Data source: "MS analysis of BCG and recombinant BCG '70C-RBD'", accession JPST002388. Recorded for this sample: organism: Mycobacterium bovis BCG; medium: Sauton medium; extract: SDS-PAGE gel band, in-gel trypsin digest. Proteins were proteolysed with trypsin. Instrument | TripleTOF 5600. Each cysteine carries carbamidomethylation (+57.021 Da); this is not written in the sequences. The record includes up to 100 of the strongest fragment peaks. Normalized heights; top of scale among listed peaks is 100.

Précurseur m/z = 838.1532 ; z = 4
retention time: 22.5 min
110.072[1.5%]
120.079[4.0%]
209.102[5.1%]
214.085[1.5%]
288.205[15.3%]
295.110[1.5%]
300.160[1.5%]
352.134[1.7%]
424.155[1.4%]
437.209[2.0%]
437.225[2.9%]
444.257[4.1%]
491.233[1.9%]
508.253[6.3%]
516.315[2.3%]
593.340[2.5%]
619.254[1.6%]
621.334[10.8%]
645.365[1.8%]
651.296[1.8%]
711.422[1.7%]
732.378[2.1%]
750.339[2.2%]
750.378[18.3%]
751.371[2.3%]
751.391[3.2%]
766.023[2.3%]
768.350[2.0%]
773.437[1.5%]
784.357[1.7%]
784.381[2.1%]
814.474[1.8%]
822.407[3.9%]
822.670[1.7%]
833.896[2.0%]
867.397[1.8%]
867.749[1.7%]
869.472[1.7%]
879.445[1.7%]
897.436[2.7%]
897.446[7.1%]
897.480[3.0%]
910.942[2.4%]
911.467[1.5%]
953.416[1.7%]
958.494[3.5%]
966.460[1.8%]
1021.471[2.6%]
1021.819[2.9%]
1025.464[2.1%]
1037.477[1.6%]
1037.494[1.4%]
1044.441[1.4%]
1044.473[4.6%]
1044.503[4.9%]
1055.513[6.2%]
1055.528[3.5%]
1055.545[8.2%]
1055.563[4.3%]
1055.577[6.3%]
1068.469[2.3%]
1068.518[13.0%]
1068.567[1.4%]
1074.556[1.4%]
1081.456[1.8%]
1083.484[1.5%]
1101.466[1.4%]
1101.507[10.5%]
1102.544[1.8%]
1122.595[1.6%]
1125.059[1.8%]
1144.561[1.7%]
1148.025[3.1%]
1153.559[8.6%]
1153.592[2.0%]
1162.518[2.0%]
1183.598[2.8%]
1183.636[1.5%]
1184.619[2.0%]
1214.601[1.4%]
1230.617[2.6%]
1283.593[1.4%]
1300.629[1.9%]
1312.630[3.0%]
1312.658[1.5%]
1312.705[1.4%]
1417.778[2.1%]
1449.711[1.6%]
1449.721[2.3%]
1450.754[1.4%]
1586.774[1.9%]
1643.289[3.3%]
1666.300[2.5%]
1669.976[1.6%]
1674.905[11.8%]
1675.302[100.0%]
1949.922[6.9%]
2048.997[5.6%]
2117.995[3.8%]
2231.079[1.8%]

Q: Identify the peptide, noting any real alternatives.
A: HAIDALEFM[Oxidation]GISVEFSHHEGAPGQQEIDLR (99%)

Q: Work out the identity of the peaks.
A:
* 110.072 = Imm-H
* 120.079 = Imm-F
* 209.102 = b2
* 288.205 = y2
* 295.110 = int FM[Oxidation]
* 352.134 = int FM[Oxidation]G
* 424.155 = int EFM[Oxidation]
* 437.209 = b4
* 508.253 = b5
* 516.315 = y4
* 593.340 = a6
* 621.334 = b6
* 645.365 = y5
* 732.378 = b7-H2O
* 750.378 = b7
* 833.896 = precursor-NH3++++
* 867.397 = y23+++
* 879.445 = b8-H2O
* 897.446 = b8
* 910.942 = y16++
* 958.494 = y8
* 966.460 = y17-H2O++
* 1021.471 = b28+++
* 1044.473 = b9
* 1055.545 = y9
* 1068.518 = y19++
* 1083.484 = b10-H2O
* 1101.507 = b10
* 1125.059 = y20++
* 1144.561 = y21-H2O++
* 1148.025 = b21++
* 1153.559 = y21++
* 1183.598 = y11
* 1214.601 = b11
* 1283.593 = b12-H2O
* 1300.629 = y23++
* 1312.658 = y12
* 1449.711 = y13
* 1586.774 = y14
* 1675.302 = precursor++
* 1949.922 = y17
* 2048.997 = y18
* 2117.995 = y19-H2O
* 2231.079 = y20-H2O

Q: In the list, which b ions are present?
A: b2, b4, b5, b6, b7, b8, b9, b10, b11, b21 and b28.

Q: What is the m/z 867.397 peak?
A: That's y23+++ at m/z 867.397, in other words the last 23 residues (FMGISVEFSHHEGAPGQQEIDLR), charge 3+.